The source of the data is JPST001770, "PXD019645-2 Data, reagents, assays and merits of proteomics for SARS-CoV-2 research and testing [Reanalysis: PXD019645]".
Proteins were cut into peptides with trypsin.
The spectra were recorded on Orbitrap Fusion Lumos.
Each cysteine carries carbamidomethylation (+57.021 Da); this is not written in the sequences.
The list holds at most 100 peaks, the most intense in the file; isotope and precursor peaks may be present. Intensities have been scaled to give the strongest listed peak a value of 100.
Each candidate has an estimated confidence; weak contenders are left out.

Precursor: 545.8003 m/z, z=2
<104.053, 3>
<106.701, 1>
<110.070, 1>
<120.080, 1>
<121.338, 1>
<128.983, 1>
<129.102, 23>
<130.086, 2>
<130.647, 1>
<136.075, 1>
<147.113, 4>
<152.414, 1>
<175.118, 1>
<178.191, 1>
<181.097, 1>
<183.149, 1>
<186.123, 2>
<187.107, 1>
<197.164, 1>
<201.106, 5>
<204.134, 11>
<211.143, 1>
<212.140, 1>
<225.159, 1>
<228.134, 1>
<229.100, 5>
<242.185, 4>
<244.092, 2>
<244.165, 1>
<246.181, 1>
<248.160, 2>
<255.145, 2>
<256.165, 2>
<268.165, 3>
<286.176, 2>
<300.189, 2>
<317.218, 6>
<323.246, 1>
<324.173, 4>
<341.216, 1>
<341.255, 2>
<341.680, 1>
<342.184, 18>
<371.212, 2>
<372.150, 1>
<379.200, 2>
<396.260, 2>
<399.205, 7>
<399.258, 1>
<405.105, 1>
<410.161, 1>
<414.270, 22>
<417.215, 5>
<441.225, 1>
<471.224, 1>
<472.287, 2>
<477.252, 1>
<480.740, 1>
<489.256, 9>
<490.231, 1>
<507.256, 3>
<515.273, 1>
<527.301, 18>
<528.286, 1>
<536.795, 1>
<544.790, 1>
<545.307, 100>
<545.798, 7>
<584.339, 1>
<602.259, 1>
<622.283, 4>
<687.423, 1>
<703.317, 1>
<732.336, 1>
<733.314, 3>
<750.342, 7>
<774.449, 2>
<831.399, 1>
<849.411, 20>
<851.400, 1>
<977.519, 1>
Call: LKVQDQMTK (prob. 99%)
Calculated monoisotopic mass: 1089.5852 Da
Share of listed intensity explained: 29%
Bond coverage: 8 of 8
Observed mass: 1089.586 Da
Order not shown by the fragments: none
Fragment assignments: y1 (147.113) | y2 (248.160) | y3 (379.200) | y4 (507.256) | y5 (622.283) | y6 (750.342) | y7 (849.411) | y8^2+ (489.256) | b2 (242.185) | b3 (341.255) | b5 (584.339) | y1-18 (129.102) | y1-17 (130.086) | y4-17 (490.231) | y6-18 (732.336) | y6-17 (733.314) | y7-18 (831.399) | y8-17^2+ (480.740) | b2-17 (225.159) | b3-18 (323.246) | precursor-18^2+ (536.795) | precursor^2+ (545.798) | int(QDQ) (372.150) | imm(M) (104.053)